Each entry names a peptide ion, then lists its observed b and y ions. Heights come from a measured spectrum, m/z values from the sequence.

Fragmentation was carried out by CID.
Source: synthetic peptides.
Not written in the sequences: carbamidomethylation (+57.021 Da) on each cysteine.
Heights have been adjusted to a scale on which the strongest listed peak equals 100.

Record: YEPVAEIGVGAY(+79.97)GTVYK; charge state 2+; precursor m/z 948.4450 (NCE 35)
293.113 / 1 b2+
310.176 / 3 y2+
390.166 / 1 b3+
409.245 / 1 y3+
469.705 / 3 y8++
489.234 / 5 b4+
510.292 / 5 y4+
547.750 / 2 y10++
560.271 / 4 b5+
567.314 / 7 y5+
604.292 / 1 y11++
668.813 / 3 y12++
689.314 / 12 b6+
704.331 / 4 y13++
753.866 / 3 y14++
802.398 / 99 b7+
810.343 / 13 y6+
859.420 / 14 b8+
866.913 / 7 y16++
881.380 / 11 y7+
938.402 / 100 y8+
958.488 / 10 b9+
1015.509 / 5 b10+
1037.470 / 12 y9+
1086.547 / 8 b11+
1094.492 / 44 y10+
1207.576 / 22 y11+
1329.576 / 8 b12+
1336.618 / 8 y12+
1386.598 / 2 b13+
1407.656 / 12 y13+
1586.714 / 2 b15+
1603.777 / 2 y15+
1749.777 / 4 b16+

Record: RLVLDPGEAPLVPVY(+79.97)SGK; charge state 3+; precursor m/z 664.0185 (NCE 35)
291.166 / 1 y3+
365.662 / 15 y6++
369.261 / 1 b3+
415.196 / 7 y7++
440.748 / 11 b8++
476.267 / 30 b9++
482.345 / 3 b4+
520.265 / 97 y9++
524.793 / 15 b10++
534.196 / 4 y4+
555.783 / 16 y10++
581.335 / 47 b11++
597.372 / 14 b5+
620.305 / 2 y11++
630.869 / 87 b12++
633.264 / 3 y5+
648.815 / 3 y12++
694.425 / 1 b6+
697.342 / 5 y13++
728.930 / 3 b14++
730.317 / 100 y6+
751.446 / 2 b7+
754.855 / 1 y14++
811.397 / 1 y15++
829.386 / 19 y7+
850.445 / 4 b15++
880.489 / 16 b8+
922.471 / 2 b17++
942.470 / 3 y8+
951.526 / 58 b9+
1039.522 / 24 y9+
1110.559 / 1 y10+
1161.663 / 6 b11+
1260.731 / 5 b12+

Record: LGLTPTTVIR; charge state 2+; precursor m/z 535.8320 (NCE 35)
171.113 / 2 b2+
175.119 / 2 y1+
284.197 / 6 b3+
288.203 / 6 y2+
295.187 / 2 y5++
343.713 / 7 y6++
385.245 / 29 b4+
387.271 / 2 y3+
394.237 / 10 y7++
450.779 / 6 y8++
479.290 / 2 y9++
482.297 / 2 b5+
488.319 / 3 y4+
583.345 / 2 b6+
589.367 / 5 y5+
686.420 / 100 y6+
783.461 / 3 b8+
787.467 / 26 y7+
896.545 / 2 b9+
900.551 / 3 y8+
957.573 / 4 y9+

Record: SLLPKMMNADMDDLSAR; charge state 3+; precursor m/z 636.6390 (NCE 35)
201.123 / 8 b2+
246.156 / 2 y2+
314.207 / 13 b3+
333.188 / 8 y3+
404.187 / 4 y7++
446.272 / 5 y4+
461.700 / 3 y8++
493.762 / 3 b9++
497.219 / 1 y9++
551.275 / 9 b10++
554.240 / 2 y10++
561.299 / 8 y5+
616.795 / 5 b11++
619.761 / 4 y11++
674.309 / 5 b12++
676.326 / 17 y6+
731.822 / 4 b13++
749.328 / 2 y13++
788.364 / 19 b14++
797.855 / 100 y14++
801.436 / 2 b7+
807.367 / 9 y7+
831.880 / 6 b15++
854.397 / 50 y15++
867.399 / 2 b16++
915.479 / 2 b8+
922.393 / 7 y8+
986.516 / 2 b9+
1101.543 / 4 b10+

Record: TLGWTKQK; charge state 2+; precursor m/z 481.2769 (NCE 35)
147.113 / 1 y1+
215.139 / 15 b2+
272.160 / 4 b3+
275.171 / 3 y2+
345.700 / 1 y5++
374.211 / 50 y6++
403.266 / 3 y3+
430.753 / 17 y7++
458.240 / 4 b4+
504.314 / 18 y4+
559.287 / 2 b5+
687.382 / 5 b6+
690.393 / 9 y5+
747.415 / 100 y6+
815.441 / 7 b7+